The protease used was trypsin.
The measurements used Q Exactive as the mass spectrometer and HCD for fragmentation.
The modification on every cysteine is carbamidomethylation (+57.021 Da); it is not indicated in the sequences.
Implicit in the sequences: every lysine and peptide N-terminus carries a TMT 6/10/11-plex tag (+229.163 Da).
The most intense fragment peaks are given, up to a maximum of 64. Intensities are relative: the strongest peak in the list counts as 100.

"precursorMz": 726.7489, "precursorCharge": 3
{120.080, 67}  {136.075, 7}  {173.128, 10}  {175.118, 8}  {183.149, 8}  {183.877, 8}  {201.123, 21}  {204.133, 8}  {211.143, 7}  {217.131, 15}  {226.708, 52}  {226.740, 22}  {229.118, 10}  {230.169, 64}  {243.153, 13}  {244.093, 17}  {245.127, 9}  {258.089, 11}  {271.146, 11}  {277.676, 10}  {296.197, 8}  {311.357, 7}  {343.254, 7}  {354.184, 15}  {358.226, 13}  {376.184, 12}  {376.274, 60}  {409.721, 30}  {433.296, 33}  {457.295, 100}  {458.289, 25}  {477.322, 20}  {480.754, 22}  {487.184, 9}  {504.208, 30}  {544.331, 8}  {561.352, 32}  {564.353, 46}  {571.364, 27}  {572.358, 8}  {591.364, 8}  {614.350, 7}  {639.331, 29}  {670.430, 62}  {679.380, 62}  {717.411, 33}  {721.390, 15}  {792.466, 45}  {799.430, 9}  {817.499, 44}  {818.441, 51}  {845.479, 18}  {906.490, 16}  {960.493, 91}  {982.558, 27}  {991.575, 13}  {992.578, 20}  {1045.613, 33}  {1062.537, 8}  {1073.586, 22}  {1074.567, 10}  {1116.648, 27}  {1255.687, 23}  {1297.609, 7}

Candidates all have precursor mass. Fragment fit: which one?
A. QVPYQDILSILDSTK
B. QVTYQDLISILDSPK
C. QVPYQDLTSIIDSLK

Option: A; peptide: QVPYQDILSILDSTK. For the b and y ions, the match counts are 11 for A, 4 for B and 7 for C.

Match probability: 0.99
Marked peaks: {"imm. Y": 136.075, "internal-LS-CO": 173.128, "internal-LS": 201.123, "internal-DI": 229.118, "tag ion": 230.169, "internal-QD": 244.093, "b1": 358.226, "y1": 376.274, "b2": 457.295, "y2": 477.322, "internal-PYQD": 504.208, "y8-H2O++": 544.331, "y3": 564.353, "y4": 679.380, "b4": 717.411, "y5": 792.466, "b6": 960.493, "y7": 992.578, "b7": 1073.586, "b9-H2O": 1255.687}
Apparently also in the isolation window: LDLVFLDAPFPCQGK (3+), giving y2 433.296, y3 561.352, b3 571.364, b4 670.430, y4 721.390, b5 817.499, y5 818.441, b7 1045.613, b8 1116.648